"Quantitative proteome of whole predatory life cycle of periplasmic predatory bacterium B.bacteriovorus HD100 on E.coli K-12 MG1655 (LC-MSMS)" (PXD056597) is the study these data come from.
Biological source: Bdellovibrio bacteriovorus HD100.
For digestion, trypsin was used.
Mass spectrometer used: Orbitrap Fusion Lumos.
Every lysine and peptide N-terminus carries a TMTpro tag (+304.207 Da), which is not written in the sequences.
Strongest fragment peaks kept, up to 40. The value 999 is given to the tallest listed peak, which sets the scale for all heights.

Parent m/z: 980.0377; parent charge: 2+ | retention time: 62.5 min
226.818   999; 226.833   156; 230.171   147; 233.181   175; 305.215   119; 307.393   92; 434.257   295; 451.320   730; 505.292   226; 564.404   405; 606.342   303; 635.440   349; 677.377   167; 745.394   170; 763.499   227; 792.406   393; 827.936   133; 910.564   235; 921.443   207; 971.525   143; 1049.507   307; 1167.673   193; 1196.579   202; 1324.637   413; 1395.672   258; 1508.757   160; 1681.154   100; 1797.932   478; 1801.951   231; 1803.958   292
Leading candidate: EATADEQFQALK
Posterior probability: 99%
Mods: only the fixed ones
Chemical formula: C74[13C]14H141N17[15N]4O28
Mass error: +0.1 ppm
Explained intensity: 64%
Bond coverage: 11 of 11
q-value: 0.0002
Protein: Soluble lytic murein transglycosylase (Bd1285, Q6MNH0)
Location: 262-273
Organism: Bdellovibrio bacteriovorus
Residues whose order the peaks leave open: none
Fragment ions: 305.22 is whole tag | 434.26 is b1 | 451.32 is y1 | 505.29 is b2 | 564.40 is y2 | 606.34 is b3 | 635.44 is y3 | 677.38 is b4 | 763.50 is y4 | 792.41 is b5 | 910.56 is y5 | 921.44 is b6 | 971.53 is parent-NH3++ | 1049.51 is b7 | 1167.67 is y7 | 1196.58 is b8 | 1324.64 is b9 | 1395.67 is b10 | 1508.76 is b11